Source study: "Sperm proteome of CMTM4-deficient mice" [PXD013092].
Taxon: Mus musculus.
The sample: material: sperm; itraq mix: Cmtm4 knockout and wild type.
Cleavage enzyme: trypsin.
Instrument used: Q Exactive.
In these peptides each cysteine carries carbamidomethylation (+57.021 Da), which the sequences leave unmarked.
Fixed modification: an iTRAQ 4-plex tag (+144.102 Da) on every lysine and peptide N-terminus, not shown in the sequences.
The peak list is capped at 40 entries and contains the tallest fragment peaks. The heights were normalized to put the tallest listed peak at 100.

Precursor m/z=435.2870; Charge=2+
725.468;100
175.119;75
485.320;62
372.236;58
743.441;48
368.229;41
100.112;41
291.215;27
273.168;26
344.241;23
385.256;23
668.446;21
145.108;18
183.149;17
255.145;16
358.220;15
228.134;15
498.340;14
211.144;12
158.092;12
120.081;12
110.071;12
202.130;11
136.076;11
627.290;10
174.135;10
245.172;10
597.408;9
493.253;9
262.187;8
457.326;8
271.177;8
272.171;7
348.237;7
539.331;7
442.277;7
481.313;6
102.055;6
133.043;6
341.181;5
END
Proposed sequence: GAVLPIR (99%)
Modified residues: only the fixed ones | Elemental formula: C37[13C]3H72N11[15N]O9 | Error: -2.5 ppm | Bonds covered: 5 of 6 | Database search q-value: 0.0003 | Protein match: S-adenosylmethionine synthase isoform type-2 (Mat2a, Q3THS6) | Residues: 193-199 | Neutral mass: 868.559 Da
Peaks accounted for: 145.11 = intact tag; 158.09 = y1-NH3+; 174.14 = a1+; 175.12 = y1+; 183.15 = internal-LP-CO; 202.13 = b1+; 211.14 = internal-LP; 245.17 = a2+; 271.18 = y2-NH3+; 273.17 = b2+; 344.24 = a3+; 368.23 = y3-NH3+; 372.24 = b3+; 385.26 = y3+; 457.33 = a4+; 481.31 = y4-NH3+; 485.32 = b4+; 498.34 = y4+; 597.41 = y5+; 668.45 = y6+